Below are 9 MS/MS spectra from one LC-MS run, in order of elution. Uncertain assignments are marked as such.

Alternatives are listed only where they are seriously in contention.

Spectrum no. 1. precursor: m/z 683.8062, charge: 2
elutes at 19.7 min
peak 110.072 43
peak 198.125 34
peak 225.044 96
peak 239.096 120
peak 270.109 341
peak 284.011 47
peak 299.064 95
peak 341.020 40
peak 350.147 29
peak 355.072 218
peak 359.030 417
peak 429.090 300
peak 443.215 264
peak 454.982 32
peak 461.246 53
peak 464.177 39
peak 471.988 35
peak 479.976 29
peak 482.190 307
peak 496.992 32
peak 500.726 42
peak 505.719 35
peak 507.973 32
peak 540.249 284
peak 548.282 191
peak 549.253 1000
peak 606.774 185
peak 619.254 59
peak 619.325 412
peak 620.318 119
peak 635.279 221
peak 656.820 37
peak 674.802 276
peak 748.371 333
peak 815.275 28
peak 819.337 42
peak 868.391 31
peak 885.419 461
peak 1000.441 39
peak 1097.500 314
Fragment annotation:
461.246: y4+
548.282: y5+ +S
619.325: y6+ +A
748.371: y7+ +E
885.419: y8+ +H
443.215: y8++
1000.441: y9+ +D
500.726: y9++
1097.500: y10+ +P
549.253: y10++
606.774: y11++ +D
635.279: y12++ +G
270.109: b3+ +PGD
482.190: b5+ +PD
619.254: b6+ +H
819.337: b8+ +EA
868.391: y8-NH3+
540.249: y10-H2O++
464.177: b5-H2O+
674.802: p-H2O++
350.147: int(PDH)
110.072: H immonium
ID: PGDPDHEASTQGR, probability 99%
Monoisotopic mass: 1365.5909 Da; Explained intensity: 74%

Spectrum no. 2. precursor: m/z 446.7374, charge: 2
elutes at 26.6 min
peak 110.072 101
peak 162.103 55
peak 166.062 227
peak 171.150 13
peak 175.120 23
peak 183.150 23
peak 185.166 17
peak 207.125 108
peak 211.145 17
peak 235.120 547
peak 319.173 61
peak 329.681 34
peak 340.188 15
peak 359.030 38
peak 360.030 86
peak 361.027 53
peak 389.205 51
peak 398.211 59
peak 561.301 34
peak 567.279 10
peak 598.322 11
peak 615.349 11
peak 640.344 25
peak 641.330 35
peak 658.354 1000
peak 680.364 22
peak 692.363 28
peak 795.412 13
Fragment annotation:
175.120: y1+ +R
319.173: y3+ +GS
561.301: y5+ +LE
658.354: y6+ +P
329.681: y6++
795.412: y7+ +H
398.211: y7++
235.120: b2+ +PH
640.344: y6-H2O+
641.330: y6-NH3+
389.205: y7-H2O++
207.125: a2+
183.150: int(PL-CO)
211.145: int(PL)
340.188: int(PLE)
110.072: H immonium
ID: PHPLEGSR, probability 99%
Monoisotopic mass: 891.4563 Da; Explained intensity: 79%

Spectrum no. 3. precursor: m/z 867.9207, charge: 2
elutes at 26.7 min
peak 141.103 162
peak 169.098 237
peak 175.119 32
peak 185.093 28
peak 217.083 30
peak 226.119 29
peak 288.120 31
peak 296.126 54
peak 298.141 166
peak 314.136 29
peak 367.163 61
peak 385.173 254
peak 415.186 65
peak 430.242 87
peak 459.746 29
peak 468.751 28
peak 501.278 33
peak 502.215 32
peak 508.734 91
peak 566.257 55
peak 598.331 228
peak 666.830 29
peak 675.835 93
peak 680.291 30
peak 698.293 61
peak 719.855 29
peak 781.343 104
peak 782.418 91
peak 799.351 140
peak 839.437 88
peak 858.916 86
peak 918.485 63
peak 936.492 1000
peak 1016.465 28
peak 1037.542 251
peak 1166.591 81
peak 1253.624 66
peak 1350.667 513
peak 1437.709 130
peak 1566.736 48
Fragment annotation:
175.119: y1+ +R
430.242: y4+ +GPT
501.278: y5+ +A
598.331: y6+ +P
782.418: y8+ +PS
839.437: y9+ +G
936.492: y10+ +P
468.751: y10++
1037.542: y11+ +T
1166.591: y12+ +E
1253.624: y13+ +S
1350.667: y14+ +P
675.835: y14++
1437.709: y15+ +S
1566.736: y16+ +E
169.098: b2+ +PA
298.141: b3+ +E
385.173: b4+ +S
698.293: b7+ +PSE
799.351: b8+ +T
918.485: y10-H2O+
459.746: y10-H2O++
666.830: y14-H2O++
367.163: b4-H2O+
680.291: b7-H2O+
781.343: b8-H2O+
141.103: a2+
858.916: p-H2O++
185.093: int(SP)
217.083: int(ES)
226.119: int(PAG)
288.120: int(AES)
296.126: int(ESP-H2O)
314.136: int(ESP)
415.186: int(PSET)
ID: PAESPSETPGPSPAGPTR, probability 99%
Monoisotopic mass: 1733.8220 Da; Explained intensity: 95%

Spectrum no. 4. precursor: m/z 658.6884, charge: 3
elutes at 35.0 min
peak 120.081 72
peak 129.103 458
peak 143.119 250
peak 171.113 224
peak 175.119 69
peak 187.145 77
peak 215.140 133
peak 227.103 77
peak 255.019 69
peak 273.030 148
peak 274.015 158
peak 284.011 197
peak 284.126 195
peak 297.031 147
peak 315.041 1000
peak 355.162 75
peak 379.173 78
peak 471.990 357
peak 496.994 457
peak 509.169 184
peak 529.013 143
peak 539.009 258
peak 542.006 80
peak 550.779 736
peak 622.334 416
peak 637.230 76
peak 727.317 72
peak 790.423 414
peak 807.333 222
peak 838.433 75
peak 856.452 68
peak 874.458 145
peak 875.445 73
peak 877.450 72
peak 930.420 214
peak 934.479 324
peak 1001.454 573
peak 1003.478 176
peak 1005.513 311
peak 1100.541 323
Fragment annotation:
622.334: y6+
790.423: y8+ +PA
877.450: y9+ +S
934.479: y10+ +G
1005.513: y11+ +A
171.113: b2+ +VA
856.452: b10+
129.103: y1-H2O+
838.433: b10-H2O+
143.119: a2+
379.173: int(PSGH)
ID: VASGGAQTLALAGSPAPSGHPK, probability 90%
Monoisotopic mass: 1973.0330 Da; Explained intensity: 29%

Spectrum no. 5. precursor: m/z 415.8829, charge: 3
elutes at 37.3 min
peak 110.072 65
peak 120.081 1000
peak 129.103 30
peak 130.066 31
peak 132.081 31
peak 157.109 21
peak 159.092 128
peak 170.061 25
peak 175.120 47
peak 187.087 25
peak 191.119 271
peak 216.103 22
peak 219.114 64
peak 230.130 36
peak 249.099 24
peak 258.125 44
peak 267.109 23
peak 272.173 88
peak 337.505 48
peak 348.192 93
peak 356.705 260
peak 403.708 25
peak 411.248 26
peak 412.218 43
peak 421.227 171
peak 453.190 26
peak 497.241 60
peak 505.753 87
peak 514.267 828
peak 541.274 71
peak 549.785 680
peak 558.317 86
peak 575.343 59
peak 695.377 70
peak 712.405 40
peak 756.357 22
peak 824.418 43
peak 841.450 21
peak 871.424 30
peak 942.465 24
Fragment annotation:
175.120: y1+ +R
272.173: y2+ +P
575.343: y4+ +FR
712.405: y5+ +H
356.705: y5++
841.450: y6+ +E
421.227: y6++
514.267: y7++ +W
549.785: y8++ +A
219.114: b2+ +FA
157.109: y1-H2O+
411.248: y3-NH3+
558.317: y4-NH3+
695.377: y5-NH3+
348.192: y5-NH3++
824.418: y6-NH3+
412.218: y6-H2O++
505.753: y7-NH3++
541.274: y8-NH3++
191.119: a2+
230.130: int(AW-CO)
249.099: int(EH-H2O)
258.125: int(AW)
267.109: int(EH)
453.190: int(WEH)
110.072: H immonium
120.081: F immonium
159.092: W immonium
ID: FAWEHFRPR, probability 99%
Monoisotopic mass: 1244.6203 Da; Explained intensity: 92%

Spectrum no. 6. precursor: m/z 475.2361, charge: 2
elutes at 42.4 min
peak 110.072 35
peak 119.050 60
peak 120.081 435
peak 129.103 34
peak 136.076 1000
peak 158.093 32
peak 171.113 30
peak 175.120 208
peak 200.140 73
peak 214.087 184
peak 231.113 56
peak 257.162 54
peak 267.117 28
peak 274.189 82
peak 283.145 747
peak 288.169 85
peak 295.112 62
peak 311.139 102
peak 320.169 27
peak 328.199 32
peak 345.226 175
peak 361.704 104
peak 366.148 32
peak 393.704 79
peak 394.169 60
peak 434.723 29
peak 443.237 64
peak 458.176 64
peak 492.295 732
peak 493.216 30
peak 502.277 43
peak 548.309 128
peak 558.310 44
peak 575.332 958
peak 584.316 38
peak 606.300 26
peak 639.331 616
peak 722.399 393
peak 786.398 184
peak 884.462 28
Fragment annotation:
175.120: y1+ +R
274.189: y2+ +V
345.226: y3+ +A
492.295: y4+ +F
639.331: y5+ +M(ox)
320.169: y5++
786.398: y6+ +F
393.704: y6++
311.139: b2+ +YF
458.176: b3+ +M(ox)
158.093: y1-NH3+
257.162: y2-NH3+
328.199: y3-NH3+
575.332: y5-CH4SO+
288.169: y5-CH4SO++
722.399: y6-CH4SO+
361.704: y6-CH4SO++
283.145: a2+
443.237: p-CH4SO++
171.113: int(AV)
267.117: int(FM(ox)-CO)
295.112: int(FM(ox))
366.148: int(M(ox)FA)
120.081: F immonium
136.076: Y immonium
ID: YFM(ox)FAVR, probability 99%
Monoisotopic mass: 948.4528 Da; Explained intensity: 88%

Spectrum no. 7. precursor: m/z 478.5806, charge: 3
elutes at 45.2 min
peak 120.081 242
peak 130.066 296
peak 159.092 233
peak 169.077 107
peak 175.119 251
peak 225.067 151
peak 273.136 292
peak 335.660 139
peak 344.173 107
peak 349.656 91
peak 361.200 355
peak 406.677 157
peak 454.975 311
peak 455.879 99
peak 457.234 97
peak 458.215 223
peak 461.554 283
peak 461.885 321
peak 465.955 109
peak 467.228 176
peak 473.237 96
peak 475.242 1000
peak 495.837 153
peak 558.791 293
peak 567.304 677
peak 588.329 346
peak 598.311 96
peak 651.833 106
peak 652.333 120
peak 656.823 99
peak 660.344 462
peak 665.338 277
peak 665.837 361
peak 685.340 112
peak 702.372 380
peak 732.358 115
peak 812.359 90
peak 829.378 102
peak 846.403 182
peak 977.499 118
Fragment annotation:
175.119: y1+ +R
361.200: y2+ +W
475.242: y3+ +N
588.329: y4+ +L
702.372: y5+ +N
977.499: y7+ +FQ
567.304: y8++ +R
344.173: y2-NH3+
457.234: y3-H2O+
458.215: y3-NH3+
685.340: y5-NH3+
558.791: y8-NH3++
120.081: F immonium
159.092: W immonium
ID: (carb)-QKRFQNLNWR as its M+1 isotope, probability 45% / (carb)-Q(deam)KRFQNLNWR, probability 45%

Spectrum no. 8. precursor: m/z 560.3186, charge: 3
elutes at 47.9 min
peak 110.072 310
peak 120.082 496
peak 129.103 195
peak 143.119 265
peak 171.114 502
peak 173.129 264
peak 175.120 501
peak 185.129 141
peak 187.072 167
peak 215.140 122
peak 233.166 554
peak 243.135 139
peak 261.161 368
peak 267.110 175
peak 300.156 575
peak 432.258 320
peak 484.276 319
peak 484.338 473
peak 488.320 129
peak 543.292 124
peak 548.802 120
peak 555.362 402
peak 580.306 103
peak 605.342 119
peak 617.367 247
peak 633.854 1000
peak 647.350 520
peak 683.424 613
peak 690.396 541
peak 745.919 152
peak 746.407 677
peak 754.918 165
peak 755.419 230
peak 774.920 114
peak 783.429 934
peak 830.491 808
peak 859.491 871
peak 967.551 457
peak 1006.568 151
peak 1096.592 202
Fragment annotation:
175.120: y1+ +R
555.362: y5+
683.424: y6+ +Q
830.491: y7+ +F
967.551: y8+ +H
484.276: y8++
1096.592: y9+ +E
548.802: y9++
605.342: y10++ +L
633.854: y11++ +G
690.396: y12++ +L
754.918: y13++ +E
783.429: y14++ +G
171.114: b2+ +LG
300.156: b3+ +E
745.919: y13-H2O++
746.407: y13-NH3++
774.920: y14-NH3++
143.119: a2+
187.072: int(GE)
215.140: int(EL-CO)
243.135: int(EL)
267.110: int(EH)
110.072: H immonium
120.082: F immonium
755.419: y13++ 13C
ID: LGELGLEHFQAPLVR, probability 99%
Monoisotopic mass: 1677.9202 Da; Explained intensity: 69%

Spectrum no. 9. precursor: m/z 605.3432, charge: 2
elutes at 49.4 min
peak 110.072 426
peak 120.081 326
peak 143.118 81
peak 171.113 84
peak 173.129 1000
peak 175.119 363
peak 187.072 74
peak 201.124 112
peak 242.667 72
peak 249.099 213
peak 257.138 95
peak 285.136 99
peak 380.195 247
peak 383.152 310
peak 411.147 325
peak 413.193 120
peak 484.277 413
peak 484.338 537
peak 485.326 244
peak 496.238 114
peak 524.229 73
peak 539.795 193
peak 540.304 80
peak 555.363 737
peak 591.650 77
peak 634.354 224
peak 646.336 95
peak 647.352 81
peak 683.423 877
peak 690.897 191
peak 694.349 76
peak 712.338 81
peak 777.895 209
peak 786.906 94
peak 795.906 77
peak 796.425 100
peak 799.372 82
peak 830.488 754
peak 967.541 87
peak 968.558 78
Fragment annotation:
175.119: y1+ +R
555.363: y5+
683.423: y6+ +Q
830.488: y7+ +F
967.541: y8+ +H
484.277: y8++
380.195: b3+ +LEH
539.795: y9-H2O++
257.138: int(HF-CO)
285.136: int(HF)
413.193: int(HFQ)
110.072: H immonium
120.081: F immonium
ID: LEHFQAPLVR, probability 99%
Monoisotopic mass: 1208.6666 Da; Explained intensity: 50%

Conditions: The sample under study is from Homo sapiens. The experiment used HCD for fragmentation.